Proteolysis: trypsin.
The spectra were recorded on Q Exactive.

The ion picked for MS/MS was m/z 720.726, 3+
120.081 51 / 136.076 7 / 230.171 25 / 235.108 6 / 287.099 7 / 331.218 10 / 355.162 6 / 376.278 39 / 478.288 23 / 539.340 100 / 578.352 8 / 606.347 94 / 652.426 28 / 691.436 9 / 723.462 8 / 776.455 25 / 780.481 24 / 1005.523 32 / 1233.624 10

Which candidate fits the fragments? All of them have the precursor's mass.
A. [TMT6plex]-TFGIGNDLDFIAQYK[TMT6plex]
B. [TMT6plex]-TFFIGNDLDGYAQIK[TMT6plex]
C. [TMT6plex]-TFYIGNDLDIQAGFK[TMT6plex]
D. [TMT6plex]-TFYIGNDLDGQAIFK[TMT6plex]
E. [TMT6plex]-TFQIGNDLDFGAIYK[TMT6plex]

Option E, [TMT6plex]-TFQIGNDLDFGAIYK[TMT6plex]. Tally of matched b and y ions: 4 for A, 3 for B, 3 for C, 3 for D and 11 for E.

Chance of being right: 0.99
Peak labels:
y2 539.34
b3 606.35
immonium F 120.08
y1 376.28
b7 1005.52
y3 652.43
whole tag 230.17
b5 776.46
y5 780.48
b2 478.29
b9 1233.62
b1 331.22
a3 578.35
y4 723.46
immonium Y 136.08
internal GND 287.10